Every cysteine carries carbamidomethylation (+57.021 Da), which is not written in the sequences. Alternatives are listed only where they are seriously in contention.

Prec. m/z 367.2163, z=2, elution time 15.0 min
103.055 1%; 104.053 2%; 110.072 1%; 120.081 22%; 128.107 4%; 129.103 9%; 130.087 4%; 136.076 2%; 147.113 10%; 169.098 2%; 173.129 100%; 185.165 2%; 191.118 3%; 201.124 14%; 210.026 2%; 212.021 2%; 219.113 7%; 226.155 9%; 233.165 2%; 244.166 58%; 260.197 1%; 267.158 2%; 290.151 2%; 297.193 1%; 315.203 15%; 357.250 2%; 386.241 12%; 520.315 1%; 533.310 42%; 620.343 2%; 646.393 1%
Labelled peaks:
* 147.11 = y1+ +K
* 244.17 = y2+ +P
* 315.20 = y3+ +A
* 386.24 = y4+ +A
* 533.31 = y5+ +F
* 267.16 = y5++
* 646.39 = y6+ +L
* 201.12 = b2+ +SL
* 129.10 = y1-H2O+
* 130.09 = y1-NH3+
* 226.16 = y2-H2O+
* 297.19 = y3-H2O+
* 173.13 = a2+
* 169.10 = int AP
* 191.12 = int FA-CO
* 219.11 = int FA
* 290.15 = int FAA
* 120.08 = F immonium
Best match: SLFAAPK - very high, 99%
Molecular formula: C35H56N8O9
Calculated mass: 732.4170 Da
Explained intensity: 93%
Cleavages seen: 6 of 6
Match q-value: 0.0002
Taxon: Plasmodium falciparum
Neutral mass: 732.418 Da

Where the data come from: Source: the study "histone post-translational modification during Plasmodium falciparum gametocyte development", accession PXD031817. Organism(s): Plasmodium falciparum 3D7. Saponin-released gametocytes lysed in Triton buffer; histones acid-extracted (0.25 M HCl), TCA-precipitated, separated by SDS-PAGE, three gel slices digested with trypsin, chymotrypsin or elastase; NanoAcquity nanoLC coupled to Q Exactive Plus Orbitrap MS/MS. The sample: strain: 3D7; material: gametocytes; extract: acid-extracted histones, in-gel digest. The digestion used trypsin. Source instrument: Q Exactive Plus.